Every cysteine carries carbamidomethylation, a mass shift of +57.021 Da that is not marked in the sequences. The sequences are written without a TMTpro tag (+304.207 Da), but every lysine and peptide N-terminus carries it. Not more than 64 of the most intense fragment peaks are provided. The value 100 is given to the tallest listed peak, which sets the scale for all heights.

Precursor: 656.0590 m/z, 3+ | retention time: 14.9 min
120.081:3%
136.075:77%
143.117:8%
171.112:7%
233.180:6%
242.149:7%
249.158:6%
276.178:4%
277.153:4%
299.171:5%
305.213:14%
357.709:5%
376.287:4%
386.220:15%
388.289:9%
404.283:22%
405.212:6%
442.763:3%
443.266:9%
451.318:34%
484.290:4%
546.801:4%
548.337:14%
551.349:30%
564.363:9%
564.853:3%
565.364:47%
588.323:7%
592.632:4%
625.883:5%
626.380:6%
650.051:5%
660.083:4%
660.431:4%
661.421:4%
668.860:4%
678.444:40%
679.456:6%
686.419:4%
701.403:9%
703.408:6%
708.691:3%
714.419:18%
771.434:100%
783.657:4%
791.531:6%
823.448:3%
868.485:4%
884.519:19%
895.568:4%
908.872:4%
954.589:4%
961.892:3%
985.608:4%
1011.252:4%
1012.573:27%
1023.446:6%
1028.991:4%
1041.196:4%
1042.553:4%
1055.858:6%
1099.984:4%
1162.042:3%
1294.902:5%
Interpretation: VFYGLQYILNK (99%)
Calculated mass: 1965.1585 Da; Explained intensity: 73%; Source protein: Nicotinamide phosphoribosyltransferase (NAMPT, P43490); Location: 58-68; Observed mass: 1965.155 Da; Residues whose order the peaks leave open: none
Identified fragments: 451.318 y1; 565.364 y2; 678.444 y3; 791.531 y4; 954.589 y5; 404.283 b1; 551.349 b2; 714.419 b3; 771.434 b4; 884.519 b5; 1012.573 b6; 548.337 y2-NH3; 660.431 y3-H2O; 661.421 y3-NH3; 376.287 a1; 686.419 a3; 650.051 precursor-H2O^3; 143.117 internal-GL-CO; 171.112 internal-GL; 242.149 internal-LQ; 249.158 internal-YI-CO; 277.153 internal-YI; 299.171 internal-GLQ; 405.212 internal-LQY; 120.081 imm. F; 136.075 imm. Y; 305.213 cleaved tag

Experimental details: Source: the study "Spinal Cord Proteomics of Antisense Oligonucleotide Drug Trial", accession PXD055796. Sample source (organism): Homo sapiens. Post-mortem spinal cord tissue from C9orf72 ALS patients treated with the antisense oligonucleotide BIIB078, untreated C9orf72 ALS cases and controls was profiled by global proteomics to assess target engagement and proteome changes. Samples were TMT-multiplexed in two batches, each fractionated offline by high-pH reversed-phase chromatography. Sample conditions: run type: fraction series; material: spinal cord tissue; extract: high-pH reversed-phase peptide fraction; fraction: 62. Cleaved with trypsin. The fragmentation method was HCD, and the measurements were made on Orbitrap Astral.